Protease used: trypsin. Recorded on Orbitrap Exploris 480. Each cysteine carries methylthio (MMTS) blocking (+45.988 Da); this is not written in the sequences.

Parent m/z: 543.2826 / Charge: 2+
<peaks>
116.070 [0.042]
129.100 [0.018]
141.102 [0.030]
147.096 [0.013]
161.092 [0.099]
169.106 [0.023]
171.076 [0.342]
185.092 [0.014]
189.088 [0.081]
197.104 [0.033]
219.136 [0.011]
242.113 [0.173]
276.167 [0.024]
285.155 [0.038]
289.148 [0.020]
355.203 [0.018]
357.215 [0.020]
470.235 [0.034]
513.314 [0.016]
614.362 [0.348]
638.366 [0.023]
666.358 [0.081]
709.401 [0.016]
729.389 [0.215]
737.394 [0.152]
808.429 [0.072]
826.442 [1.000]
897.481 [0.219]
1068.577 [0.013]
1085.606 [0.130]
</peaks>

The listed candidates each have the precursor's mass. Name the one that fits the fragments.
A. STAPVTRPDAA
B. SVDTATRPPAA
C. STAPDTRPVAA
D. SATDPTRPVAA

STAPDTRPVAA (C). Matches (b and y ions) = 5 for A, 2 for B, 8 for C and 5 for D.

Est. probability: 99%
Fragment matches: 161.09 [y2] | 171.08 [b2-H2O] | 189.09 [b2] | 242.11 [b3-H2O] | 357.22 [y4] | 470.24 [int(PDTR)] | 513.31 [y5] | 614.36 [y6] | 666.36 [int(PDTRPV)] | 729.39 [y7] | 808.43 [y8-H2O] | 826.44 [y8] | 897.48 [y9]